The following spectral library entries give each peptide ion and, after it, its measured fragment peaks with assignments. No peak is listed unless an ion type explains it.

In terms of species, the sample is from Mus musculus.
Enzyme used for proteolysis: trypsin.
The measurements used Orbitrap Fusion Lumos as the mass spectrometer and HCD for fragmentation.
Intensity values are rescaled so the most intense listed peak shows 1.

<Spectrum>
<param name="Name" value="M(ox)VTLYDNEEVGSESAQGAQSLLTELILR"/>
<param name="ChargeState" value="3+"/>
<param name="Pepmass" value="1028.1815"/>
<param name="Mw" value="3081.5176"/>
<productMz>136.076 159.076 175.119 183.113 199.071 200.103 215.139 217.082 219.116 231.098 244.093 247.111 257.125 271.176 284.161 287.135 288.203 330.148 344.182 348.159 373.136 401.287 443.233 457.266 461.243 488.163 514.371 624.306 643.414 739.333 744.462 853.377 857.545 970.629 982.419 1039.650 1057.661 1093.450 1094.443 1111.461 1167.709 1168.697 1185.719 1256.757 1295.767 1296.756 1313.778 1423.826 1424.814 1441.836 1512.873 1513.875 1599.904 1600.908 1873.000</productMz>
<relInt>0.08 0.05 0.28 0.06 0.11 0.08 0.08 0.06 0.32 0.05 0.06 0.30 0.10 0.07 0.07 0.05 0.19 0.31 0.11 0.24 0.06 0.17 0.18 0.07 0.10 0.05 0.33 0.09 0.18 0.09 0.55 0.06 0.68 0.38 0.12 0.05 0.86 0.06 0.07 0.18 0.09 0.16 0.53 0.30 0.06 0.08 1.00 0.06 0.18 0.32 0.11 0.12 0.13 0.14 0.07</relInt>
<label>"Y immonium" "internal SA" "y(1)" "b(2)-64" "internal SE-18" "internal AQ" "internal TL" "internal SE" "a(2)" "internal TE" "internal NE" "b(2)" "internal AQG" "y(2)-17" "b(3)-64" "internal SAQ" "y(2)" "b(3)-18" "internal LTE" "b(3)" "internal NEE" "y(3)" "b(4)-18" "internal LLTE" "b(4)" "internal DNEE" "y(4)" "b(5)" "y(5)" "b(6)" "y(6)" "b(7)" "y(7)" "y(8)" "b(8)" "y(9)-18" "y(9)" "b(9)-18" "b(9)-17" "b(9)" "y(10)-18" "y(10)-17" "y(10)" "y(11)" "y(12)-18" "y(12)-17" "y(12)" "y(13)-18" "y(13)-17" "y(13)" "y(14)" "y(14) M+1" "y(15)" "y(15) M+1" "y(18)"</label>
</Spectrum>
Conf.: 99%

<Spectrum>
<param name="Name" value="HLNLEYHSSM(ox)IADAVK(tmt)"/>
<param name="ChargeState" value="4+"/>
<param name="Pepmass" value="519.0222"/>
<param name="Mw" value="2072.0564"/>
<productMz>136.076 159.076 187.071 223.155 228.134 230.170 251.150 301.130 347.182 365.193 376.276 454.225 475.344 478.277 488.735 489.237 497.741 498.242 532.251 532.753 541.257 541.758 546.381 605.769 607.319 614.774 615.275 661.408 671.316 742.387 770.382 907.441</productMz>
<relInt>0.03 0.03 0.04 0.19 0.02 0.11 0.26 0.03 0.06 0.04 1.00 0.07 0.36 0.06 0.05 0.06 0.07 0.07 0.23 0.24 0.11 0.12 0.17 0.12 0.09 0.17 0.25 0.30 0.03 0.03 0.13 0.04</relInt>
<label>"Y immonium" "internal AD-28" "internal AD" "a(2)" "internal LN" "whole tag" "b(2)" "internal YH" "b(3)-18" "b(3)" "y(1)" "b(7)^2" "y(2)" "b(4)" "b(8)-18^2" "b(8)-18^2 M+1" "b(8)^2" "b(8)^2 M+1" "b(9)-18^2" "b(9)-18^2 M+1" "b(9)^2" "b(9)^2 M+1" "y(3)" "b(10)-18^2" "b(5)" "b(10)^2" "b(10)^2 M+1" "y(4)" "b(11)^2" "a(6)" "b(6)" "b(7)"</label>
</Spectrum>
Conf.: 99%